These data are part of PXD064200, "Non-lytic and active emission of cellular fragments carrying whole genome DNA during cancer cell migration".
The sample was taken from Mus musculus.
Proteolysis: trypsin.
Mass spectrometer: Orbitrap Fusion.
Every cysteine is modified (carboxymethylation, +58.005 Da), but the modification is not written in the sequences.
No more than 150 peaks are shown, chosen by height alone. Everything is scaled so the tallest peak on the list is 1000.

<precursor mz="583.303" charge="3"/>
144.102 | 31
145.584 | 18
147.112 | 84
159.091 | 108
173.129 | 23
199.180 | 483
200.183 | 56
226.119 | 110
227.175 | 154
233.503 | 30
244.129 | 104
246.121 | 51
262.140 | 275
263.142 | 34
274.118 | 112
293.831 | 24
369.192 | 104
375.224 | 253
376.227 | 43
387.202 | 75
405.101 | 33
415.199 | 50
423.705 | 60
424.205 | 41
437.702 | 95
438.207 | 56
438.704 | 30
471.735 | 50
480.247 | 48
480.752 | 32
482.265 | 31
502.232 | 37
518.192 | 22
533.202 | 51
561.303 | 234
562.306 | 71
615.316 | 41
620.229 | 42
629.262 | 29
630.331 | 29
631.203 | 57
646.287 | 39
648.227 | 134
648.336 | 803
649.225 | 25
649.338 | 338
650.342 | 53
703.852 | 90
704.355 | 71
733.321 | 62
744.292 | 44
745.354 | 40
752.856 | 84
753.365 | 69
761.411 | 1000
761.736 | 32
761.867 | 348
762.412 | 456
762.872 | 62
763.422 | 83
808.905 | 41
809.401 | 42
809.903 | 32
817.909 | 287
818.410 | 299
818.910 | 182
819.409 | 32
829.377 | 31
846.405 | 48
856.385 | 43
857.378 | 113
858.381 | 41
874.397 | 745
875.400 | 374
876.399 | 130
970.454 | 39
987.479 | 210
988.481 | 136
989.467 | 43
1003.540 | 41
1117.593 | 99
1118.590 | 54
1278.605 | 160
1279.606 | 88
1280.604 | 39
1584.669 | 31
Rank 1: ILDKCNEIISWLDK
Conf.: 99%
Alternatives: -
PTMs: only the fixed ones
Calculated mass: 1746.8862 Da
Backbone bonds with an ion: 13 of 13
Source protein: Heat shock cognate 71 kDa protein (Hspa8, P63017)
Protein's organism: Mus musculus
Order not shown by the fragments: none
Assignments: 147.11 (y1), 159.09 (W immonium), 199.18 (a2), 200.18 (a2 isotope), 227.18 (b2), 244.13 (y2-H2O), 246.12 (SW-CO internal), 262.14 (y2), 263.14 (y2 isotope), 274.12 (SW internal), 369.19 (ISW-H2O internal), 375.22 (y3), 376.23 (y3 isotope), 387.20 (ISW internal), 415.20 (WLD internal), 437.70 (b7(2+)), 438.21 (b7(2+) isotope), 502.23 (SWLD internal), 518.19 (CNEI internal), 533.20 (KCNE internal), 561.30 (y4), 562.31 (y4 isotope), 648.34 (y5), 649.34 (y5 isotope), 650.34 (y5 2nd isotope), 703.85 (y11(2+)), 704.36 (y11(2+) isotope), 745.35 (b6), 752.86 (y12-NH3(2+)), 761.41 (y6), 762.41 (y6 isotope), 763.42 (y6 2nd isotope), 808.91 (y13-H2O(2+)), 809.40 (y13-H2O(2+) isotope), 809.90 (y13-H2O(2+) 2nd isotope), 817.91 (y13(2+)), 818.41 (y13(2+) isotope), 818.91 (y13(2+) 2nd isotope), 819.41 (y13(2+) 3rd isotope), 846.41 (a7), 856.39 (b7-H2O), 857.38 (b7-NH3), 858.38 (b7-NH3 isotope), 874.40 (b7), 875.40 (b7 isotope), 876.40 (b7 2nd isotope), 970.45 (b8-NH3), 987.48 (b8), 988.48 (b8 isotope), 1003.54 (y8), 1117.59 (y9), 1118.59 (y9 isotope), 1278.61 (y10), 1279.61 (y10 isotope), 1280.60 (y10 2nd isotope)